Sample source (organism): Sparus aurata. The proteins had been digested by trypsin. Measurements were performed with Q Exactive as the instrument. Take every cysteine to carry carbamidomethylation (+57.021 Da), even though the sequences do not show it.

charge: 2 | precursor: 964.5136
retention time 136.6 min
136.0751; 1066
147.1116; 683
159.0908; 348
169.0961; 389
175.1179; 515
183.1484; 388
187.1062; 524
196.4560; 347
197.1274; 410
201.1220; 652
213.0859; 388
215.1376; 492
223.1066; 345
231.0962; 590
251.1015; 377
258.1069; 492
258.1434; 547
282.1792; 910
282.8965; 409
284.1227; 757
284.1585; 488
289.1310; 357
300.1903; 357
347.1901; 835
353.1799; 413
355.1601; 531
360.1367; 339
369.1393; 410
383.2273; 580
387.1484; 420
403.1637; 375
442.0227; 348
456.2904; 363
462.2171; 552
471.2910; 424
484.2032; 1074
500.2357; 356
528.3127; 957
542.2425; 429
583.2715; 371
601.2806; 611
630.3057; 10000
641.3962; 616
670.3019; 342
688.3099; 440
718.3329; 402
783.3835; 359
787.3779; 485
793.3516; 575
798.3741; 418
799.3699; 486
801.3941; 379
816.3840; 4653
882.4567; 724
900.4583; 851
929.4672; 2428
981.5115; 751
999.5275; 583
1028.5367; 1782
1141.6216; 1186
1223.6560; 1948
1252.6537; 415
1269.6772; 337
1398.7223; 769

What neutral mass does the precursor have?
Taking the proton mass 1.00728 off the m/z and then multiplying by 2 gives 1927.013 Da.

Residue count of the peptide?
Number of residues: 17.

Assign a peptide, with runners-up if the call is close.
VSLTEEQLVLWPADAEK (fairly high)

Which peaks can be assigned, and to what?
y1 147.1116, y3 347.1901, y4 462.2171, y6 630.3057, y7 816.3840, y8 929.4672, y9 1028.5367, y10 1141.6216, y11 1269.6772, y12 1398.7223, b2 187.1062, b3 300.1903, b7 787.3779, b8 900.4583, b9 999.5275, y2-H2O 258.1434, y7-H2O 798.3741, y11-NH3 1252.6537, b2-H2O 169.0961, b3-H2O 282.1792, b4-H2O 383.2273, b8-H2O 882.4567, b9-H2O 981.5115, int LT-H2O 197.1274, int SL 201.1220, int TE-H2O 213.0859, int LT 215.1376, int TE 231.0962, int EQ 258.1069, int PAD 284.1227, int PADA 355.1601, int TEE 360.1367, int EEQ-H2O 369.1393, int EEQ 387.1484, int PADAE 484.2032, int EEQL 500.2357, immonium W 159.0908